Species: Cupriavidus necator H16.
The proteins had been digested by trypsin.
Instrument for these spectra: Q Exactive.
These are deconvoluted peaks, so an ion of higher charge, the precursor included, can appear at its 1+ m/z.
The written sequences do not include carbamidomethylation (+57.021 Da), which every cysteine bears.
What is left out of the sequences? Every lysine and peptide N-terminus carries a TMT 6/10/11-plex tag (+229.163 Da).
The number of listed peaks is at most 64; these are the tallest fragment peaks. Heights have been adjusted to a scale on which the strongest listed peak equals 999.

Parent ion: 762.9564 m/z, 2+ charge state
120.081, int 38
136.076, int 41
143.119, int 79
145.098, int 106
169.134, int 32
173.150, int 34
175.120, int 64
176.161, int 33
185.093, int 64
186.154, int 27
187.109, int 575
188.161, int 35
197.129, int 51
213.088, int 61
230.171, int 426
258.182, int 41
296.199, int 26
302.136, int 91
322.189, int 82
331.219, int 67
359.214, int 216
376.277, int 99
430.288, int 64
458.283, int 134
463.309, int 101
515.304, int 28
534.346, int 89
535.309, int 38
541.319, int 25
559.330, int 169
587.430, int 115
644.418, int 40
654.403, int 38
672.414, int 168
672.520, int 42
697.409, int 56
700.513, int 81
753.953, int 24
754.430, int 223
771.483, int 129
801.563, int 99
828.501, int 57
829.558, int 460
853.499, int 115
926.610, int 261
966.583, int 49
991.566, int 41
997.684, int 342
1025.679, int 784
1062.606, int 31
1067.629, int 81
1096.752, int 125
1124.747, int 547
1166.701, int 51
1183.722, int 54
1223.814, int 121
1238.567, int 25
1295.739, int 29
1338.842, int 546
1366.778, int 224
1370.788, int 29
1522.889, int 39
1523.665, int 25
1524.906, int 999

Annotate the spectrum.
y1 +K = 376.28, y2 +S = 463.31, y3 +A = 534.35, y4 +Y = 697.41, y5 +G = 754.43, y6 +V = 853.50, y7 +L = 966.58, y8 +T = 1067.63, y9 +V = 1166.70, b1 +E = 359.21, b2 +V = 458.28, b3 +T = 559.33, b4 +L = 672.41, b5 +V = 771.48, b6 +G = 828.50, b7 +Y = 991.57, b8 +A = 1062.61, b3-H2O = 541.32, b4-H2O = 654.40, a1 = 331.22, a2 = 430.29, a4 = 644.42, prec-H2O^2+ = 753.95, prec = 1524.91, immonium Y = 136.08, whole tag = 230.17

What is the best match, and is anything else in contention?
EVTLVGYASK
Probability correct: 0.99
Runners-up: none found

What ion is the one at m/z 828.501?
The ion at m/z 828.501 is b6, corresponding to the first 6 residues (EVTLVG), charge 1+.

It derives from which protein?
Uncharacterized protein (H16_B2180, Q0JZ62), residues 93 to 102.

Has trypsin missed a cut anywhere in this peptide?
It has none.

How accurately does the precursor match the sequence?
m/z (calc) = 762.9555; error = +1.2 ppm.